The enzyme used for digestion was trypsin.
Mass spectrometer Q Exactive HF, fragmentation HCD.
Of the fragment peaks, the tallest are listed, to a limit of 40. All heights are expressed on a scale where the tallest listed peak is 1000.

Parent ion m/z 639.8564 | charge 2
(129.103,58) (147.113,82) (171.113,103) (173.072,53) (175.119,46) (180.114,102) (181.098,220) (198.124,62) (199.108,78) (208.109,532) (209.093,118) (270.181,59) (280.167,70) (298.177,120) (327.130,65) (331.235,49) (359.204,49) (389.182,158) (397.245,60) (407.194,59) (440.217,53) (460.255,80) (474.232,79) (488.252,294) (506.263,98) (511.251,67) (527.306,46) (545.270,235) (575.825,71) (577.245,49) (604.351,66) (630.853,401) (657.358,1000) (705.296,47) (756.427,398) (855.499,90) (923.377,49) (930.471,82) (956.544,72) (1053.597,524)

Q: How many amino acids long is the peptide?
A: Its length is 13 residues.

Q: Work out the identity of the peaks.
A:
ion	m/z
y1	147.113
y3	331.235
y7	657.358
y8	756.427
y9	855.499
y10	956.544
y11	1053.597
y11++	527.306
y12++	575.825
y1-H2O	129.103
b2-H2O	208.109
b2-NH3	209.093
b4-NH3	407.194
b5-NH3	506.263
b6-H2O	604.351
b10-H2O	930.471
a2	198.124
precursor-H2O++	630.853
int PT-CO	171.113
int PT-H2O	181.098
int PT	199.108
int PTV-H2O	280.167
int PTV	298.177
int PGGD	327.130
int PTVV	397.245
int PGGDL	440.217
int PGGDLA	511.251

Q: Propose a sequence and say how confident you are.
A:
1. QPPTVVPGGDLAK, 0.99

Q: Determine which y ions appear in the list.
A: y1, y3, y7, y8, y9, y10, y11 and y12.

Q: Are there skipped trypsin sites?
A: It has none.